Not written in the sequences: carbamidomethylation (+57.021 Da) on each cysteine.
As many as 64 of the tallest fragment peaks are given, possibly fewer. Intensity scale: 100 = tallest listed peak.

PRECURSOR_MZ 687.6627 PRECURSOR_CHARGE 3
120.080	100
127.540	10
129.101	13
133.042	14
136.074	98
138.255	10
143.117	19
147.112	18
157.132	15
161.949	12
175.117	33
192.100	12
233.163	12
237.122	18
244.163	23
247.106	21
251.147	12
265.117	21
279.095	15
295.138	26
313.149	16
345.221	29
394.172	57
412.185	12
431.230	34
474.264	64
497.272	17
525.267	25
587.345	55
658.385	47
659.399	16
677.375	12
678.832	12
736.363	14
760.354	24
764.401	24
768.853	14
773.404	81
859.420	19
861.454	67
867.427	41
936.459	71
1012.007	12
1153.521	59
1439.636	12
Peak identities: 175.117 y1 +R, 345.221 y3 +AV, 474.264 y4 +E, 587.345 y5 +I, 658.385 y6 +A, 773.404 y7 +D, 936.459 y8 +Y, 1153.521 y10 +GC, 1439.636 y13 +NTA, 768.853 y14++ +P, 265.117 b2 +YT, 412.185 b3 +F, 525.267 b4 +L, 736.363 b6 +PN, 247.106 b2-H2O, 394.172 b3-H2O, 237.122 a2, 497.272 a4, 279.095 int YD, 295.138 int PNT-H2O, 313.149 int PNT, 120.080 imm(F), 133.042 imm(C(cam)), 136.074 imm(Y)
Potential peptides:
#1 YTFLPNTAGCYDAIEAVR - 0.99
Modifications: only the fixed ones | Cleavages seen: 13 of 17 | Order not shown by the fragments: Y1-T2, T7-A8, G9-C10, A16-V17

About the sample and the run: Digestion was done with trypsin. Acquisition: HCD on Orbitrap Exploris 480.